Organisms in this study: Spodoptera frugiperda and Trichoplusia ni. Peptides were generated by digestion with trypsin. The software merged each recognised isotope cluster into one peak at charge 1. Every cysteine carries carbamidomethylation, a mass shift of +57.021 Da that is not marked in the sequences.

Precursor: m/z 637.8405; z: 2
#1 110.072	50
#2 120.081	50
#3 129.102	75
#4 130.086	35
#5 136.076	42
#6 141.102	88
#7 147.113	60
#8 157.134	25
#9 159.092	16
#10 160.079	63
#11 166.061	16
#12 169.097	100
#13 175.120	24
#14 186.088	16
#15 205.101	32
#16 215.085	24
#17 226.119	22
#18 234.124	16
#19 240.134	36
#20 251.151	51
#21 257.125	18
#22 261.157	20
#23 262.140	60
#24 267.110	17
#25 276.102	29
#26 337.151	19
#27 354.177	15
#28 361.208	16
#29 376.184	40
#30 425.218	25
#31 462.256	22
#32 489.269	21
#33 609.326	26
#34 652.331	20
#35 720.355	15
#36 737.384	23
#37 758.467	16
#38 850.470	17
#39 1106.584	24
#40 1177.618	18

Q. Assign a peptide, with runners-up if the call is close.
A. PAANAIQFTVDK
Match confidence: 0.99

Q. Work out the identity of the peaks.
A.
y1 147.113
y2 262.140
y3 361.208
y4 462.256
y5 609.326
y6 737.384
y7 850.470
y10 1106.584
y11 1177.618
b2 169.097
b3 240.134
b4 354.177
b5 425.218
y1-18 129.102
y1-17 130.086
y6-17 720.355
b4-17 337.151
a2 141.102
int. AN 186.088
int. AAN 257.125
Imm-F 120.081